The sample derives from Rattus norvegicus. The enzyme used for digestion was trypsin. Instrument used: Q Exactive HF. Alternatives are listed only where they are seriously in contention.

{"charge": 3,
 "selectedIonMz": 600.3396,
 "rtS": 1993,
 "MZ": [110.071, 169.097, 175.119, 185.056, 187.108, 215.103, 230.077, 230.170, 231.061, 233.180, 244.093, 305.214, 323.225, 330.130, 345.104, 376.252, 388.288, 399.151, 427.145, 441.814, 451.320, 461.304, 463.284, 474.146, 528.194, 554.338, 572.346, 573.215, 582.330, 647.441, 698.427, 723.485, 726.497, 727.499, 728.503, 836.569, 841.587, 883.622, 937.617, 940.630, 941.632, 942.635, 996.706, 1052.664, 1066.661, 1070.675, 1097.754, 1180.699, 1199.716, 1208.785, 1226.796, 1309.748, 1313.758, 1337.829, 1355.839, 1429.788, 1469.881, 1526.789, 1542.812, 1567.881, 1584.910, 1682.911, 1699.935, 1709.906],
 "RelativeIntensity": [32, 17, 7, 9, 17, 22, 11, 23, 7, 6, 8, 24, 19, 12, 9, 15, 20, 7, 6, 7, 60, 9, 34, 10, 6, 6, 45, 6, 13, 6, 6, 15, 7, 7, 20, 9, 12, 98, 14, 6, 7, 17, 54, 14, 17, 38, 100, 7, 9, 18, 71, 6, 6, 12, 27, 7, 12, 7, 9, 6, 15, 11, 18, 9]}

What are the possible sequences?
VDDNEETIK(tmtpro)K(tmtpro)
Est. probability: 0.99

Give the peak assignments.
a2 (187.108); b2 (215.103); internal-DN (230.077); internal-DD (231.061); internal-NE (244.093); tag ion (305.214); b3 (330.130); internal-DDN (345.104); b4-NH3 (427.145); y1 (451.320); internal-DDNE (474.146); b5 (573.215); internal-TIK(tmtpro) (647.441); y2 (883.622); y3 (996.706); y4 (1097.754); y5-H2O (1208.785); y5 (1226.796); y6-H2O (1337.829); y6 (1355.839); y7 (1469.881); y8-NH3 (1567.881); y8 (1584.910); y9-NH3 (1682.911); y9 (1699.935)

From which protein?
Adenylate kinase isoenzyme 1 (Ak1, P39069), residues 139 to 148; number of other genes with the same peptide: 1.

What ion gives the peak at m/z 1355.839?
m/z 1355.839 is y6: the last 6 residues (EETIKK), charge 1+.

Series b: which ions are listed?
b2, b3 and b5.

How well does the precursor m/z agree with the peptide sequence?
Error in ppm: 0.0 (calculated m/z 600.3396).